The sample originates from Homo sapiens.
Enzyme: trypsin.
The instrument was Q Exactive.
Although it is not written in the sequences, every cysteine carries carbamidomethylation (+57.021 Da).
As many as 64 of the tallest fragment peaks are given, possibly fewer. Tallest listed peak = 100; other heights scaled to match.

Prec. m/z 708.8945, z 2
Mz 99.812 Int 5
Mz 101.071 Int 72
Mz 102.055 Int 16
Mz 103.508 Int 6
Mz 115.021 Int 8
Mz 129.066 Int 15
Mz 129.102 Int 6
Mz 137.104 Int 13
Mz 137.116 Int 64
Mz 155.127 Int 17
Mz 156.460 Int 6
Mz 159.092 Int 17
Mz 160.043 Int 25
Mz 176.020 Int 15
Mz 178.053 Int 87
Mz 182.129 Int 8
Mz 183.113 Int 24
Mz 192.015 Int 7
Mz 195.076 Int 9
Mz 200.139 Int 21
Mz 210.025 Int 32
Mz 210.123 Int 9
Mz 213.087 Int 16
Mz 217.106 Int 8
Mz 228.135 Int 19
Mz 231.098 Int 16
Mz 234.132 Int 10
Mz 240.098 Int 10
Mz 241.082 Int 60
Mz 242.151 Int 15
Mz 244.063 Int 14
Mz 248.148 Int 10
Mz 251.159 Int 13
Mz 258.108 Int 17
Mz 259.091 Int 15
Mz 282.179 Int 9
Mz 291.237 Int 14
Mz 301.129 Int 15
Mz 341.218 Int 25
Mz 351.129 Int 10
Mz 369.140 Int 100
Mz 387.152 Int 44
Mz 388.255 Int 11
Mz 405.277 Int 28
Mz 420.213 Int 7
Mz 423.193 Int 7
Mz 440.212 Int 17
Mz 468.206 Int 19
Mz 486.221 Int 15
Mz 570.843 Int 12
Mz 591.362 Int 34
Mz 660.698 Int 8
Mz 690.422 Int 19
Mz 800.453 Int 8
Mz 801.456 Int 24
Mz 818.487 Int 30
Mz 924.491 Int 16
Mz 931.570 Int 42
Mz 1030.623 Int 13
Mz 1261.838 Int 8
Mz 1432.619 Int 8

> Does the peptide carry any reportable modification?
Yes, specifically a heavy SILAC label on K10 and a heavy SILAC label on K11.

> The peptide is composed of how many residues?
Peptide length = 11 residues.

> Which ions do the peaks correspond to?
101.071 (imm Q), 102.055 (a1), 137.116 (y1-H2O), 155.127 (y1), 159.092 (imm W), 200.139 (internal-QV-CO), 228.135 (internal-QV), 231.098 (a2), 240.098 (internal-EQ-H2O), 241.082 (b2-H2O), 242.151 (internal-IQ), 251.159 (internal-NK[Label:13C(6)15N(2)]), 258.108 (internal-EQ), 259.091 (b2), 291.237 (y2), 301.129 (internal-WN), 341.218 (internal-QVI), 369.140 (b3-H2O), 387.152 (b3), 388.255 (y3-NH3), 405.277 (y3), 468.206 (b4-H2O), 486.221 (b4), 591.362 (y4), 690.422 (y5), 801.456 (y6-NH3), 818.487 (y6), 931.570 (y7), 1030.623 (y8)

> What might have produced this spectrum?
{"EEQVIQVWNK[Label:13C(6)15N(2)]K[Label:13C(6)15N(2)]": "secure"}

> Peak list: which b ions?
b2, b3 and b4.